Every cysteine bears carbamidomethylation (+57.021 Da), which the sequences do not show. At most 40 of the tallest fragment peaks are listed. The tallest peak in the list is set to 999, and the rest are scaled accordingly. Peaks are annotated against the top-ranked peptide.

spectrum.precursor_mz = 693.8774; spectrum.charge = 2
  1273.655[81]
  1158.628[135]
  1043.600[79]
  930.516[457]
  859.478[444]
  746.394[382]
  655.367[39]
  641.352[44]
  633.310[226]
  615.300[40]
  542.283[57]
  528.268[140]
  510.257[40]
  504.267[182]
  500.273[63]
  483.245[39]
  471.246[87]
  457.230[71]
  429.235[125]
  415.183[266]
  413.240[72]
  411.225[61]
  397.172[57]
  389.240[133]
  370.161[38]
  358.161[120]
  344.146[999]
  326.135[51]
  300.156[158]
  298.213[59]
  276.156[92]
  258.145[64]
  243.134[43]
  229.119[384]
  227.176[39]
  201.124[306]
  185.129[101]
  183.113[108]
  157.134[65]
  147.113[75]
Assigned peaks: {"147.113": "y1", "276.156": "y2", "389.240": "y3", "504.267": "y4", "633.310": "y5", "746.394": "y6", "859.478": "y7", "930.516": "y8", "1043.600": "y9", "1158.628": "y10", "1273.655": "y11", "229.119": "b2", "344.146": "b3", "457.230": "b4", "528.268": "b5", "641.352": "b6", "258.145": "y2-H2O", "615.300": "y5-H2O", "326.135": "b3-H2O", "510.257": "b5-H2O", "201.124": "a2", "429.235": "a4", "500.273": "a5", "157.134": "internal LA-CO", "185.129": "internal LA", "227.176": "internal LL", "243.134": "internal LE", "298.213": "internal LAL", "300.156": "internal DLA", "358.161": "internal LED", "413.240": "internal DLAL", "415.183": "internal DDLA", "471.246": "internal LLED"}
First choice: LDDLALLEDLEK
Conf.: 0.99
Mods: none | Elemental formula: C61H103N13O23 | Calculated mass: 1385.7290 Da | Precursor error: +8.1 ppm | Intensity explained: 93% | Bond coverage: 11 of 11 | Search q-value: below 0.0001 | Protein match: Serine/threonine-protein kinase PRP4 homolog (PRP4K, Q13523) | Protein's organism: Homo sapiens | Stretches of unproven order: none

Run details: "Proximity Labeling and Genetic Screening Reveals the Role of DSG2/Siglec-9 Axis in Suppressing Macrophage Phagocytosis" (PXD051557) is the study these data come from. Source species: Homo sapiens. Recorded for this sample: strain: A375 melanoma cell line; material: cells; extract: streptavidin enrichment of biotinylated proteins. The peptides result from digestion with trypsin. Instrument used: Q Exactive. Fragmentation used: HCD.